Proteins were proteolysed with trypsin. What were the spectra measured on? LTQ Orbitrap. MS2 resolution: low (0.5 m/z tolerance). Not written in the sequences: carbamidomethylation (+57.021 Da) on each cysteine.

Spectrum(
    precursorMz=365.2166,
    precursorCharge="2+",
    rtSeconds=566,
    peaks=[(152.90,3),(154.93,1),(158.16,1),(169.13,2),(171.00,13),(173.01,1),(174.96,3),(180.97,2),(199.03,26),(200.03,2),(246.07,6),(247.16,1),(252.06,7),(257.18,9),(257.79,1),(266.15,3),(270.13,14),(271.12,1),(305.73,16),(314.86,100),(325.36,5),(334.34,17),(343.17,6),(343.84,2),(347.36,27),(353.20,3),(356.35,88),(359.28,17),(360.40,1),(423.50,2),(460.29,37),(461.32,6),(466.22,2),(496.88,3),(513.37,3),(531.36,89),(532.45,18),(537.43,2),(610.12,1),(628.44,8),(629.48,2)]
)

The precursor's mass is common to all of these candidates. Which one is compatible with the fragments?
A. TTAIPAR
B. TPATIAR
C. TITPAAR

Answer: B
Totals of matched b and y ions: 5 for A, 10 for B and 5 for C.

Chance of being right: 99%
Interpreted peaks: [(314.86, "y6(2+)"), (531.36, "y5"), (356.35, "prec-H2O(2+)"), (460.29, "y4"), (199.03, "b2"), (532.45, "y5+i"), (359.28, "y3"), (305.73, "y6-H2O(2+)"), (270.13, "b3"), (171.00, "a2"), (257.18, "y5-H2O(2+)"), (628.44, "y6"), (252.06, "b3-H2O"), (246.07, "y2"), (343.17, "a4"), (461.32, "y4+i"), (266.15, "y5(2+)"), (513.37, "y5-H2O"), (174.96, "y1"), (353.20, "b4-H2O"), (180.97, "b2-H2O"), (466.22, "b5-H2O"), (629.48, "y6+i"), (360.40, "y3+i")]